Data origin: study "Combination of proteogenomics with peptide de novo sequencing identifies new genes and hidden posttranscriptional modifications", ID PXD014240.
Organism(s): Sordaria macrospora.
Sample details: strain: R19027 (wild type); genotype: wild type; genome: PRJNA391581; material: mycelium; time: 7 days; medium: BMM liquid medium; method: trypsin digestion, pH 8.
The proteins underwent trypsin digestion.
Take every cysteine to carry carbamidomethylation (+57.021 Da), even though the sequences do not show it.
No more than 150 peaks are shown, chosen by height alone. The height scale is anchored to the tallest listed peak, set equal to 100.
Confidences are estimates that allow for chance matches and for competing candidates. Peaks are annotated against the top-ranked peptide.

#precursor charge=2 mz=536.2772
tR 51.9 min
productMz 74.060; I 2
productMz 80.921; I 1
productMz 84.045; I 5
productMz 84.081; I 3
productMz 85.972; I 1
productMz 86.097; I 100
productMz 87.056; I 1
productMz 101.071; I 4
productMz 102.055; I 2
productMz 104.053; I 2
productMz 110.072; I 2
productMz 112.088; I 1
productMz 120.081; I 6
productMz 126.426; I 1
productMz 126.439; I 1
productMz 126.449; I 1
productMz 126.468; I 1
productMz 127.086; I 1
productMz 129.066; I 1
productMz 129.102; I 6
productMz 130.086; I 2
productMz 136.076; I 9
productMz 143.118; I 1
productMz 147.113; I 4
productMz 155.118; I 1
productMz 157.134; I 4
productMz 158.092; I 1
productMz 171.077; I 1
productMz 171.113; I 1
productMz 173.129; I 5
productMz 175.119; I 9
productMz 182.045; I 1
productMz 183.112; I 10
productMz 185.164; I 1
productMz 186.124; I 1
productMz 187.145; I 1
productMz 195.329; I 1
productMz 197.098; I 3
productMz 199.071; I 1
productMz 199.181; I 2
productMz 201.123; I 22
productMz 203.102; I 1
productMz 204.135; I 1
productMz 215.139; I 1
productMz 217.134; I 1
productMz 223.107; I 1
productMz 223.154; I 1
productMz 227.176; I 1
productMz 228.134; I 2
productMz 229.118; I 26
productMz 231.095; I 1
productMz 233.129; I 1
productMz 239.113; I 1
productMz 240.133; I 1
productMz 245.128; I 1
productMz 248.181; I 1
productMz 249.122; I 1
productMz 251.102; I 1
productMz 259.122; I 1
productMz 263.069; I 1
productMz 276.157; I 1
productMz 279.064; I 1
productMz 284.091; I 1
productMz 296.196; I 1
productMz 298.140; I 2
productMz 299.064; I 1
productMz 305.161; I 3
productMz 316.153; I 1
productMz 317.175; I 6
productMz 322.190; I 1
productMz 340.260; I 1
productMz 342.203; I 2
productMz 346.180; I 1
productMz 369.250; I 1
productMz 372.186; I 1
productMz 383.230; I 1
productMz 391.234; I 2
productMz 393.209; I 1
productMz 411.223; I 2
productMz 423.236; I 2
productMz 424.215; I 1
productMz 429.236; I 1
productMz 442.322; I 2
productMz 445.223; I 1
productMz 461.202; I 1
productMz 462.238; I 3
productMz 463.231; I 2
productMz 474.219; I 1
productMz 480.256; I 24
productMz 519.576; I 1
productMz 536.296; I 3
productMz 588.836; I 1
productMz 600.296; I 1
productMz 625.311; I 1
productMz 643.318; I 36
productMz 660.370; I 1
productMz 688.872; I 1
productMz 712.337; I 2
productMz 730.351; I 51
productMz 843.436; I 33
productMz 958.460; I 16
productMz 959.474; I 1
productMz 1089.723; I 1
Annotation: 175.119 y_1 +R, 322.190 y_2 +F, 423.236 y_3 +T, 480.256 y_4 +G, 643.318 y_5 +Y, 730.351 y_6 +S, 843.436 y_7 +L, 958.460 y_8 +D, 229.118 b_2 +LD, 342.203 b_3 +L, 429.236 b_4 +S, 158.092 y_1-NH3, 305.161 y_2-NH3, 462.238 y_4-H2O, 463.231 y_4-NH3, 625.311 y_5-H2O, 712.337 y_6-H2O, 411.223 b_4-H2O, 201.123 a_2, 223.107 internal-SY-CO, 249.122 internal-TF, 251.102 internal-SY, 74.060 immonium T, 86.097 immonium L/I, 112.088 immonium R-NH3, 120.081 immonium F, 136.076 immonium Y
Top candidate: LDLSYGTFR, 99%
Mods: none; Mass error: +0.2 ppm; Explained intensity: 76%; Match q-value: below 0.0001; Measured neutral mass: 1070.540 Da